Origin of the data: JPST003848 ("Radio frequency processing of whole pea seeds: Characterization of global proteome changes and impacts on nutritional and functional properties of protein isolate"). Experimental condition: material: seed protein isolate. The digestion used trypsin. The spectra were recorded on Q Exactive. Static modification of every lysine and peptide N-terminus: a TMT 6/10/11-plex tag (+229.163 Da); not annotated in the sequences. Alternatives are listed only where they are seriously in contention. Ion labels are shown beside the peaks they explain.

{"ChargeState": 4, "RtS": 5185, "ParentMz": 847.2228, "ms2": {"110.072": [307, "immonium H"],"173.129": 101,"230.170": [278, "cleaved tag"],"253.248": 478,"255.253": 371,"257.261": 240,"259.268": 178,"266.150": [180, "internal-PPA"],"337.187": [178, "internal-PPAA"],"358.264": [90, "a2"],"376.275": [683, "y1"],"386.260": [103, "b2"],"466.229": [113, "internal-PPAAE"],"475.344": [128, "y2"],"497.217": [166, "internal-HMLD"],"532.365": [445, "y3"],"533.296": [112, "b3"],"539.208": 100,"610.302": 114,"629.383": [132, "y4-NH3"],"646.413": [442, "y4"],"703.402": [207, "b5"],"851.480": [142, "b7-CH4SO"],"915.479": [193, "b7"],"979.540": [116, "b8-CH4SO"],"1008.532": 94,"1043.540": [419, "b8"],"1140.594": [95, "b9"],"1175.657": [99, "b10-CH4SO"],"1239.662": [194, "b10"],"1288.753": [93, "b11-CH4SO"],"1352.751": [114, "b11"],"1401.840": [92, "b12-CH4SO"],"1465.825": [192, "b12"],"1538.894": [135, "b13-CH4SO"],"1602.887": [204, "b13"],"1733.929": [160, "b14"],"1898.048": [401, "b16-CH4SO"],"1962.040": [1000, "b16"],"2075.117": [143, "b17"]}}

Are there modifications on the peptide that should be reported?
Yep: oxidation on M3.

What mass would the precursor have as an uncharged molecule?
Neutral mass = 4 × (m/z − 1.00728) = 3384.862 Da.

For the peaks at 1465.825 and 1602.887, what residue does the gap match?
For a gap of 137.062, the match is histidine (H), with residue mass 137.059.

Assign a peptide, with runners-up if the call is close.
- GVM[Oxidation]LGPDQPVILHMLDIPPAAESLNGVK (99%)

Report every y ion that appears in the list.
y1, y2, y3 and y4.

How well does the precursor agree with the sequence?
Calculation gives m/z 847.2212, hence an error of +1.9 ppm.

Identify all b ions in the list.
b2, b3, b5, b7, b8, b9, b10, b11, b12, b13, b14, b16 and b17.